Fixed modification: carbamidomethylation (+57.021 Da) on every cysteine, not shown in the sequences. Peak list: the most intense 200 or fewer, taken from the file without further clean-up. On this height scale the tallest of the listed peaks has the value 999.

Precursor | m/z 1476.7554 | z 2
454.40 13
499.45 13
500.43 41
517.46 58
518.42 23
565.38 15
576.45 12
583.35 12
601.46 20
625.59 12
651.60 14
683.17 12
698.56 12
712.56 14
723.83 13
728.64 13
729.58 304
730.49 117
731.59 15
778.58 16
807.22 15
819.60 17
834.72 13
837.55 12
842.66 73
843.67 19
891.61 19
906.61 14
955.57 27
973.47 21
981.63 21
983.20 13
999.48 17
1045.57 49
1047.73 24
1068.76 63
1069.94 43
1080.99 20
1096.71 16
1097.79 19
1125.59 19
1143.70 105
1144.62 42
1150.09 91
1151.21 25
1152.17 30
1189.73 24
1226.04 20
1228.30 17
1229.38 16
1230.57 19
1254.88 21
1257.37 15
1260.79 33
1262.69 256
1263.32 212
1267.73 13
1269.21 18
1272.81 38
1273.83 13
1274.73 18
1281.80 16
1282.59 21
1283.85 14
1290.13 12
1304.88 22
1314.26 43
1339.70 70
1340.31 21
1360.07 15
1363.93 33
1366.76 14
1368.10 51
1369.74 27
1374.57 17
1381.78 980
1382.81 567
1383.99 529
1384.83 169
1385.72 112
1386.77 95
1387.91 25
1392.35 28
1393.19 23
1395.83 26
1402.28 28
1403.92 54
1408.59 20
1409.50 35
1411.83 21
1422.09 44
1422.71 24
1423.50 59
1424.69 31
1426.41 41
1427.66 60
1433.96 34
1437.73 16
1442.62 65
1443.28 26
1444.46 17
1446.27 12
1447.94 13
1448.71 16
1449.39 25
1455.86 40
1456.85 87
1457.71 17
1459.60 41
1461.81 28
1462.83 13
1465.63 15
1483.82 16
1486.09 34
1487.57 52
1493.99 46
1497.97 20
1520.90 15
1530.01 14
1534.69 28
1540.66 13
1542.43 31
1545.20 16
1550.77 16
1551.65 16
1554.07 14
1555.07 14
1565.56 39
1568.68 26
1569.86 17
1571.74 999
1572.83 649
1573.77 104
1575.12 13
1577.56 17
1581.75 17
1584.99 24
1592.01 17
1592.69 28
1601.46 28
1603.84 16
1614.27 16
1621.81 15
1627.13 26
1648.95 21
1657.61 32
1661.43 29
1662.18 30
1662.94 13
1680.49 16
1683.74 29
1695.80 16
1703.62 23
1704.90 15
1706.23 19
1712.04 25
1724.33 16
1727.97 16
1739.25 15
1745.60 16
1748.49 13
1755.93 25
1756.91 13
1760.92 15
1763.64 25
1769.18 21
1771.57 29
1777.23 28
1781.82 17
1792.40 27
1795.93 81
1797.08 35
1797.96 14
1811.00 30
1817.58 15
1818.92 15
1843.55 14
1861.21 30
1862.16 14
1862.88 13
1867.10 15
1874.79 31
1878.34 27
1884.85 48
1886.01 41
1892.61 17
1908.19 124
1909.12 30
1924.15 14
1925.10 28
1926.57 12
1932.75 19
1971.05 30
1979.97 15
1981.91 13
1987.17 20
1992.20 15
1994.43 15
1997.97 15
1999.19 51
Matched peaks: 517.46 (y(4)), 729.58 (y(6) +PD), 842.66 (y(7) +L), 955.57 (y(8) +L), 1068.76 (y(9) +L), 1381.78 (y(12) +PSE), 1811.00 (y(16)), 1908.19 (y(17) +P), 1150.09 (y(20)^2+ +SFR), 1262.69 (y(22)^2+ +PE), 1045.57 (b(9)), 1369.74 (b(12) +PNL), 1456.85 (b(13) +S), 1571.74 (b(14) +D), 1755.93 (b(16) +PS), 500.43 (y(4)-17), 1363.93 (y(12)-18), 518.42 (y(4) M+1), 730.49 (y(6) M+1), 843.67 (y(7) M+1), 1069.94 (y(9) M+1), 1382.81 (y(12) M+1), 1457.71 (b(13) M+1), 1572.83 (b(14) M+1), 1756.91 (b(16) M+1), 1909.12 (y(17) M+1)
Call: ADLEPESFRPNLSDPSELLLPDQIEK
Confidence: 90%
Other contenders: nothing close
Molecular formula: C130H206N32O46
Error: +6.7 ppm
Matched intensity: 48%
Bond coverage: 13 of 25
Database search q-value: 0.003
From protein: Oxidation resistance protein 1 (Oxr1, Q4KMM3)
Protein positions: 689-714
Protein's organism: Mus musculus
Observed mass: 2951.496 Da

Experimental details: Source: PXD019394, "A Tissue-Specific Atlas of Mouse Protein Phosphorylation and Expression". Sample organism: Mus musculus. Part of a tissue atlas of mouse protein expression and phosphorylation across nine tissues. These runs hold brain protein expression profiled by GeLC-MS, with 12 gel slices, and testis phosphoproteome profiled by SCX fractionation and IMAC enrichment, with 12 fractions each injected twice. Experimental condition: run type: fraction series; material: brain; extract: whole proteome, in-gel tryptic digest; fraction: 4. Proteins were subjected to digestion with trypsin. Precursors were fragmented using CID; instrument: LTQ Orbitrap. Fragment tolerance: 0.5 m/z.